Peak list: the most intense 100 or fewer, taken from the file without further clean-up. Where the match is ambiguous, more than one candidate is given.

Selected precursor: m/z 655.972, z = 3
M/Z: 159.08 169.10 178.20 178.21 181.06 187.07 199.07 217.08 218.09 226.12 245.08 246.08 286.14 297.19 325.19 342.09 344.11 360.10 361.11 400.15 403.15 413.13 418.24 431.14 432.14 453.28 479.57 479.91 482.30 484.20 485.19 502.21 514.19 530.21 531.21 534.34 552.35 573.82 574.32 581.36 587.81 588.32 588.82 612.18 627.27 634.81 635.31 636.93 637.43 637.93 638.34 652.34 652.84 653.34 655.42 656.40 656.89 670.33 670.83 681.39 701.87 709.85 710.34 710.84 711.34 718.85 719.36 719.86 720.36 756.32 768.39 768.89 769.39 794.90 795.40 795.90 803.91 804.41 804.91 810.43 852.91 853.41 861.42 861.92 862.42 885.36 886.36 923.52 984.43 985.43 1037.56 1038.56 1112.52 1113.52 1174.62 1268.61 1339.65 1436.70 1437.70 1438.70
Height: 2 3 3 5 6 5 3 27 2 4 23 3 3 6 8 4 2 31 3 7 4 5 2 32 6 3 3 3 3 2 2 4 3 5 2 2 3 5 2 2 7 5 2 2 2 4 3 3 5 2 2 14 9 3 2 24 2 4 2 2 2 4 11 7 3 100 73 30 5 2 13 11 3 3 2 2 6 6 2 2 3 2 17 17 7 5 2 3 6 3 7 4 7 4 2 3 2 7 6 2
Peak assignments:
int DA-CO: 159.08
int PA: 169.10
int DA: 187.07
a2: 217.08
a2 isotope: 218.09
int PAG: 226.12
b2: 245.08
b2 isotope: 246.08
int DAV: 286.14
int VPAG: 325.19
b3-H2O: 342.09
b3: 360.10
b3 isotope: 361.11
y3: 400.15
a4: 403.15
b4-H2O: 413.13
b4: 431.14
b4 isotope: 432.14
int PAGVK: 453.28
y8-NH3++: 484.20
a5: 502.21
y4: 514.19
b5: 530.21
b5 isotope: 531.21
int PAGVKV: 552.35
y11++: 634.81
y11++ isotope: 635.31
y13-H2O++: 709.85
y13-NH3++: 710.34
y13-NH3++ isotope: 710.84
y13-NH3++ 2nd isotope: 711.34
y13++: 718.85
y13++ isotope: 719.36
y13++ 2nd isotope: 719.86
y13++ 3rd isotope: 720.36
y6: 756.32
y14++: 768.39
y14++ isotope: 768.89
y14++ 2nd isotope: 769.39
y15-H2O++: 794.90
y15-H2O++ isotope: 795.40
y15-H2O++ 2nd isotope: 795.90
y15++: 803.91
y15++ isotope: 804.41
y15++ 2nd isotope: 804.91
y16-NH3++: 852.91
y16-NH3++ isotope: 853.41
y16++: 861.42
y16++ isotope: 861.92
y16++ 2nd isotope: 862.42
y7: 885.36
y7 isotope: 886.36
y8: 984.43
y8 isotope: 985.43
y9: 1112.52
y9 isotope: 1113.52
y11: 1268.61
b13: 1339.65
y13: 1436.70
y13 isotope: 1437.70
y13 2nd isotope: 1438.70
Candidate peptides:
#1 DEDAVPAGVKVEELNHED (confidence 0.99)
Elemental formula: C82H128N22O34 | Species: Physcomitrium patens | Residues the ladder does not order: D1-E2, P6-A7, G8-V9, H16-D18

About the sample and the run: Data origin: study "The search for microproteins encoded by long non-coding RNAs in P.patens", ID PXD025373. This one is from Physcomitrium patens. Sample conditions: material: gametophore; extract: endogenous peptides. The spectra come from peptides that were not subjected to protease digestion. Instrument = Q Exactive HF; fragmentation = HCD.